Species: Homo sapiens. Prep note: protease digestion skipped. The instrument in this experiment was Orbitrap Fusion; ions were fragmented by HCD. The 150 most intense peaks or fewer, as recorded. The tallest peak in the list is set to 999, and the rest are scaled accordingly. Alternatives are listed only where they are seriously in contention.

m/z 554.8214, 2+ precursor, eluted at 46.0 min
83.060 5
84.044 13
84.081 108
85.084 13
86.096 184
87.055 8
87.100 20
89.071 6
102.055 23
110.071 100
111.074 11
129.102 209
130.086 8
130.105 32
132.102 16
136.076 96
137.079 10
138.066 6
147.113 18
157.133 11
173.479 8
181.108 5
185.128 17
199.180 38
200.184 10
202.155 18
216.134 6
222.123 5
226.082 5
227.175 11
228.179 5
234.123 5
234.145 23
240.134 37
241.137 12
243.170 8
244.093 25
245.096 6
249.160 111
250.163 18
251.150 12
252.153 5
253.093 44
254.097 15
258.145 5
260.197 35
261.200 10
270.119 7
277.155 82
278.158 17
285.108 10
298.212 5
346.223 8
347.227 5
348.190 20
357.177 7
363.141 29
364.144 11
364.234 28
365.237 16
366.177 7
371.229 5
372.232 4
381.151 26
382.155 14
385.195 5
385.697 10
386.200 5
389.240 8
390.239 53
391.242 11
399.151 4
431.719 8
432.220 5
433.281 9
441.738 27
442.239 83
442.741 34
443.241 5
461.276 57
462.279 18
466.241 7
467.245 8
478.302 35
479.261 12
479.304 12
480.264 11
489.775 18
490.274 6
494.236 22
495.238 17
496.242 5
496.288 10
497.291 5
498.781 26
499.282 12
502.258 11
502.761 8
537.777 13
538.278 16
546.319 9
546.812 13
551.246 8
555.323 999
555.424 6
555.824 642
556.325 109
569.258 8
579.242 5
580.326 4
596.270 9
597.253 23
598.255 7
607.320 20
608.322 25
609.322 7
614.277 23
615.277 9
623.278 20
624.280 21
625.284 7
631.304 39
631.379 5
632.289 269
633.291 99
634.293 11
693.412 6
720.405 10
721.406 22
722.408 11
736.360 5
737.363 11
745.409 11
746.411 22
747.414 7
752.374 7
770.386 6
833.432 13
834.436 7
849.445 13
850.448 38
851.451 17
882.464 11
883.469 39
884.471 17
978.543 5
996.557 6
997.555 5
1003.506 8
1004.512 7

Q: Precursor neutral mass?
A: The calculation (m/z − 1.00728) × 2 returns 1107.628 Da.

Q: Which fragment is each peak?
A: y1 at 132.102, y2 at 260.197, y3 at 389.240, y6 at 745.409, y7 at 882.464, y7^2 at 441.738, b2 at 227.175, b3 at 364.234, b4 at 479.261, b4^2 at 240.134, b5 at 607.320, b6 at 720.405, b7 at 849.445, y2-17 at 243.170, y3-18 at 371.229, b3-18 at 346.223, a2 at 199.180, DQI internal at 357.177, LHD internal at 366.177, HDQ internal at 381.151, LHDQ internal at 494.236, E-18 immonium at 84.044, K-17 immonium at 84.081, L/I immonium at 86.096, E immonium at 102.055, H immonium at 110.071, K-17 immonium iso1 at 85.084, L/I immonium iso1 at 87.100, H immonium iso1 at 111.074, a2 iso1 at 200.184, y2 iso1 at 261.200, HDQ internal iso1 at 382.155

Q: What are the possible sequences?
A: LLHDQIEKL
Conf.: 99%

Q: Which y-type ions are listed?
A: y1, y2, y3, y6 and y7.

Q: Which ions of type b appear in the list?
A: b2, b3, b4, b5, b6 and b7.

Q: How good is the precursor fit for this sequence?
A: Calc. m/z 554.8217, error -0.5 ppm.